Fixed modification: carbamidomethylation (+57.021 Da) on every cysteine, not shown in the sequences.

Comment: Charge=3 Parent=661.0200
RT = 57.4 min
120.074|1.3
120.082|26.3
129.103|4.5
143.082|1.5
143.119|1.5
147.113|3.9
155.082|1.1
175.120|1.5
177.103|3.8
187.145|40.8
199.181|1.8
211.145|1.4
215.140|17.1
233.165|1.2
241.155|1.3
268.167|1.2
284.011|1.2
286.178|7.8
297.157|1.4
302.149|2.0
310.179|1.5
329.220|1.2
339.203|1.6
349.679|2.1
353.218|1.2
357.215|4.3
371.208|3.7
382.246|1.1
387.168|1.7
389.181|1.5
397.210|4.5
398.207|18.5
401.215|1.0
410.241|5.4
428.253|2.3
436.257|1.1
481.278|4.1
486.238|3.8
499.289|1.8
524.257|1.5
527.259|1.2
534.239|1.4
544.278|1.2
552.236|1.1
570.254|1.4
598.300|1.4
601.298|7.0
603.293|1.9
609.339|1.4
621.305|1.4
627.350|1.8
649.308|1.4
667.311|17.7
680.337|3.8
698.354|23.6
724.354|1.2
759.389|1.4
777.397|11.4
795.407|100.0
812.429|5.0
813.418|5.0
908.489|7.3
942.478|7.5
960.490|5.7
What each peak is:
immonium F: 120.08
y1-H2O: 129.10
int. AA: 143.08
y1: 147.11
int. PG: 155.08
a2: 187.15
int. LP: 211.15
b2: 215.14
b3-H2O: 268.17
b3: 286.18
int. PGF: 302.15
y2: 310.18
a4: 329.22
b4-H2O: 339.20
y6++: 349.68
b4: 357.22
int. PGFS: 389.18
y3: 397.21
y7++: 398.21
b5-H2O: 410.24
b5: 428.25
b6-H2O: 481.28
int. PPGFS: 486.24
b6: 499.29
y4: 544.28
y5: 601.30
b7-H2O: 609.34
b7: 627.35
y6-H2O: 680.34
y6: 698.35
y7: 795.41
b9: 813.42
y8: 908.49
b10-H2O: 942.48
b10: 960.49
Shortlist:
1. TLAAAAQQ[Deamidated]GFLLPPGFSYK, probability 85%
2. TLAAAAQQGFLLPPGFSYK at M+1, probability 10%
Modified residues: deamidation on Q8
Calculated mass: 1980.0357 Da
Precursor mass error: +1.3 ppm
Matched intensity: 81%
Backbone bonds with an ion: 16 of 18
Source protein: Transcription factor SOX-5 (SOX5, P35711)
Order not shown by the fragments: T1-L2, Q8-G9

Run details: Taxon: Homo sapiens. Enzyme used for proteolysis: trypsin. Fragmented by HCD.